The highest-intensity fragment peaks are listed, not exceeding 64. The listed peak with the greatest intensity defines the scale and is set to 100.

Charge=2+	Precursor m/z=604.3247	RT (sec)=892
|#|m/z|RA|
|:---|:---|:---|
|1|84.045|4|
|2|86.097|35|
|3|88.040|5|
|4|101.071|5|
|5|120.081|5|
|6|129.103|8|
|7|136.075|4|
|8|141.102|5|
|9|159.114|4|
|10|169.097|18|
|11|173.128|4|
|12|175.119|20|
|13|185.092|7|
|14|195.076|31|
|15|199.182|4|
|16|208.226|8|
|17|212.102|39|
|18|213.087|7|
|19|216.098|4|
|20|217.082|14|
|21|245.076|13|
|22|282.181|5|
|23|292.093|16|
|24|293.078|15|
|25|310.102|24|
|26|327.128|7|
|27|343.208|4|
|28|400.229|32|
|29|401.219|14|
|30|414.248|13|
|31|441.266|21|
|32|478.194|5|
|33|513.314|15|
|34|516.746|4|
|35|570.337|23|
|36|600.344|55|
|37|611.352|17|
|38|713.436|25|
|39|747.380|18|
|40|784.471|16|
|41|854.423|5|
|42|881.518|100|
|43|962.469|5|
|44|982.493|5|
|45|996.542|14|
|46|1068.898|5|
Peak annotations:
imm(L/I)	86.097
imm(D)	88.040
int PA-CO	141.102
int PA	169.097
y1+	175.119
int PD-CO	185.092
b2-NH3+	195.076
b2+	212.102
int PD	213.087
int PAI	282.181
b3-NH3+	310.102
b3+	327.128
y3+	343.208
y4+	414.248
y9++	441.266
b5-NH3+	478.194
y5+	513.314
y6+	600.344
y7+	713.436
y8+	784.471
y9+	881.518
y10+	996.542
Putative peptide: NPDPAISVAPAR - 99%
Chemical formula: C52H86N16O17; Calculated mass: 1206.6357 Da; Error: -0.7 ppm; Bonds covered: 9 of 11; From protein: Zinc finger protein 688 (ZNF688, P0C7X2); Taxon: Homo sapiens; Neutral mass: 1206.635 Da

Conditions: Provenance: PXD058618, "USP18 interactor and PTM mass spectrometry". Sample origin: Homo sapiens. HEK293T cells transfected with USP18 ± 6HF-ISG15; anti-FLAG IP, SDS-PAGE, USP18 band excised, in-gel trypsin digest, C18 desalting; Easy nLC 1200, EasySpray C18 45 min gradient, Q Exactive HF DDA top15 HCD. Sample conditions: strain: HEK293T; material: cells (immunoprecipitate gel band); extract: anti-FLAG immunoprecipitation. The proteins underwent trypsin digestion. Acquired on Q Exactive HF with HCD.